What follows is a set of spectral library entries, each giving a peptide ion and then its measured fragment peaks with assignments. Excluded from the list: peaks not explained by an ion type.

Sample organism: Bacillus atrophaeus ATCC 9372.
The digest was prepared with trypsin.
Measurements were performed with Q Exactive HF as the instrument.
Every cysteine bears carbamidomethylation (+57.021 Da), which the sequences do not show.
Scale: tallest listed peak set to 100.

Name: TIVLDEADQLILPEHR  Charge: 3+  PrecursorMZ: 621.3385
175.119; 13% <y1>
185.164; 8% <internal IV-28>
187.144; 100% <a2>
213.159; 4% <internal IV>
215.138; 40% <b2>
229.117; 3% <internal LD>
245.077; 6% <internal DE>
312.177; 13% <y2>
314.207; 9% <b3>
316.114; 5% <internal DEA>
328.185; 3% <internal VLD>
358.159; 3% <internal LDE>
429.199; 3% <internal LDEA>
431.140; 2% <internal DEAD>
521.245; 3% <y4-17>
538.272; 63% <y4>
651.356; 42% <y5>
653.351; 3% <b6-18>
718.361; 5% <y12^2>
764.440; 32% <y6>
774.901; 2% <y13^2>
877.527; 14% <y7>
988.553; 3% <y8-17>
1005.582; 7% <y8>
1120.608; 9% <y9>
1191.641; 5% <y10>
1435.719; 4% <y12>
Confidence: 99%